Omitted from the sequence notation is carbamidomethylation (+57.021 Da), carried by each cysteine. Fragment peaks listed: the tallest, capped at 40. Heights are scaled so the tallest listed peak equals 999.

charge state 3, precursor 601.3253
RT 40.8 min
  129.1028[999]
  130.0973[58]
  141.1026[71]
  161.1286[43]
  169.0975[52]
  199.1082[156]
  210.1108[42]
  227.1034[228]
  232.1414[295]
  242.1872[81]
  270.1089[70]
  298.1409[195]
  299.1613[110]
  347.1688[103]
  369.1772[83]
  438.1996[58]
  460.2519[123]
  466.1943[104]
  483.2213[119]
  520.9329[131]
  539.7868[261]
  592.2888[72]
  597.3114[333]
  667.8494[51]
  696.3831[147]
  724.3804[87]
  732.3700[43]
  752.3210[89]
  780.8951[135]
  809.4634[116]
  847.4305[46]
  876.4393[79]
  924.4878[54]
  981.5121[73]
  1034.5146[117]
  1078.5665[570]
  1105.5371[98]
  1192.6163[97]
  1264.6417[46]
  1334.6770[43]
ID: LKPEAANPGDIVHIDGR
How sure: 99%
Mods: none; Chemical formula: C78H128N24O25; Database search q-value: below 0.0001; Order not shown by the fragments: L1-K2, G16-R17
Peak identities: 199.1082 -> internal-PE-CO | 227.1034 -> internal-PE | 232.1414 -> y2+ | 242.1872 -> b2+ | 270.1089 -> internal-PGD | 298.1409 -> internal-PEA | 299.1613 -> y5++ | 347.1688 -> y3+ | 369.1772 -> internal-PEAA | 460.2519 -> y4+ | 483.2213 -> internal-PEAAN | 520.9329 -> y15+++ | 539.7868 -> y10++ | 597.3114 -> y5+ | 667.8494 -> y13++ | 696.3831 -> y6+ | 732.3700 -> y14++ | 780.8951 -> y15++ | 809.4634 -> y7+ | 924.4878 -> y8+ | 981.5121 -> y9+ | 1078.5665 -> y10+ | 1192.6163 -> y11+ | 1334.6770 -> y13+

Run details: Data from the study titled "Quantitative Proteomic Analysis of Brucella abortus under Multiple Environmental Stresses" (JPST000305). Sample source (organism): Brucella abortus. Experimental condition: strain: 104-M; material: cells. Peptides were generated by digestion with trypsin. Spectra from Q Exactive.